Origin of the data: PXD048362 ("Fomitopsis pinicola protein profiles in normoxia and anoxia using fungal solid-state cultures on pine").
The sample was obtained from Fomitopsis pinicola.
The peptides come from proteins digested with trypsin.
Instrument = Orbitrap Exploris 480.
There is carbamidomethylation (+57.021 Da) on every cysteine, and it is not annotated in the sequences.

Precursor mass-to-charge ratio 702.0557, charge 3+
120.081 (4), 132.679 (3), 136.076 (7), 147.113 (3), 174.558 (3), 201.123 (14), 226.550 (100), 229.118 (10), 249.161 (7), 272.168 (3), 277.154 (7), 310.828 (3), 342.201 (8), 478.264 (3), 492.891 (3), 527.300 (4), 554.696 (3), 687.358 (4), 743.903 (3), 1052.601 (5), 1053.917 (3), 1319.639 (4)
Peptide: DIIYLLGTYPHVVQMTLK
Reliability: 90%
Mods: none
Formula: C99H158N22O26S
Explained intensity: 27%
Backbone bonds with an ion: 6 of 17
Protein: arginine--tRNA ligase (FOMPIDRAFT_1119011, S8FVF7)
Protein positions: 529-546
Precursor neutral mass: 2103.145 Da
Identified fragments:
  136.08 Y immonium
  147.11 y1
  201.12 a2
  229.12 b2
  342.20 b3
  687.36 y12^2
  743.90 y13^2
  1052.60 y9